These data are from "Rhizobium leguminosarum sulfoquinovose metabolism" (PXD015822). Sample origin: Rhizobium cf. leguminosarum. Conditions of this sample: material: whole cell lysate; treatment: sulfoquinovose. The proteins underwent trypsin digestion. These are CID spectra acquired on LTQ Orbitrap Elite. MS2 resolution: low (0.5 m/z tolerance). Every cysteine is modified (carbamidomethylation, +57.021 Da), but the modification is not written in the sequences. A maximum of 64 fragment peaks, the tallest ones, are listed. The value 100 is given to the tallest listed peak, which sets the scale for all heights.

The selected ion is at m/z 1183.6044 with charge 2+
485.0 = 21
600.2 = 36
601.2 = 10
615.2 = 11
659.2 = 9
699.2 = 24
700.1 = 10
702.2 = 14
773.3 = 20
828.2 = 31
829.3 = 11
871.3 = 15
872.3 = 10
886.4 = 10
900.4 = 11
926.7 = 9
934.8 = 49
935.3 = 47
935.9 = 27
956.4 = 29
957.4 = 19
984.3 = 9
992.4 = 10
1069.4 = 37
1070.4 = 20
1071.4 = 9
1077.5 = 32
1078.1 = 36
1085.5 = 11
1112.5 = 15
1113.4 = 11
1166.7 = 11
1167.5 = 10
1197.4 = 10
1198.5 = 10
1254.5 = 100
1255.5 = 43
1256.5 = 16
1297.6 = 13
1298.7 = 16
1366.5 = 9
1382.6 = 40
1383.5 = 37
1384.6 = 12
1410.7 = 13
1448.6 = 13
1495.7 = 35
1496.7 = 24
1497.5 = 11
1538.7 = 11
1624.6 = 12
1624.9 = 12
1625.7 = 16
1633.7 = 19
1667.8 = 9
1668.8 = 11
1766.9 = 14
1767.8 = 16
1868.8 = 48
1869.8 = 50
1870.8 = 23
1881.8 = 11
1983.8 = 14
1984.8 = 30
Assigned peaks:
y_3+	485.0
y_4+	600.2
y_5+	699.2
y_6+	828.2
y_8+	1069.4
y_9+	1197.4
y_10+	1254.5
y_11+	1382.6
y_12+	1495.7
y_13+	1624.6
y_14++	886.4
y_15+	1868.8
y_15++	934.8
y_16+	1983.8
y_16++	992.4
y_18++	1077.5
b_8+	871.3
b_9+	984.3
b_10+	1112.5
b_12+	1297.6
b_13+	1410.7
b_14+	1538.7
b_15+	1667.8
b_16+	1766.9
b_17+	1881.8
y_7+ or a_9+	956.4
y_4+ isotope	601.2
y_5+ isotope	700.1
y_6+ isotope	829.3
b_8+ isotope	872.3
y_8+ isotope	1070.4
b_10+ isotope	1113.4
y_10+ isotope	1255.5
y_11+ isotope	1383.5
y_12+ isotope	1496.7
b_15+ isotope	1668.8
b_16+ isotope	1767.8
y_15+ isotope	1869.8
Putative peptide: LVGIDPFELQGQLQEVDYFR
ID confidence: 99%
Other candidates: none
Modifications: none; Elemental formula: C109H164N26O33; Theoretical neutral mass: 2365.1954 Da; Precursor mass error: -0.5 ppm; Share of listed intensity explained: 68%; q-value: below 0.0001; Observed mass: 2365.194 Da; Order not fixed by the main ion series: L1-V2, G3-I4, Y18-R20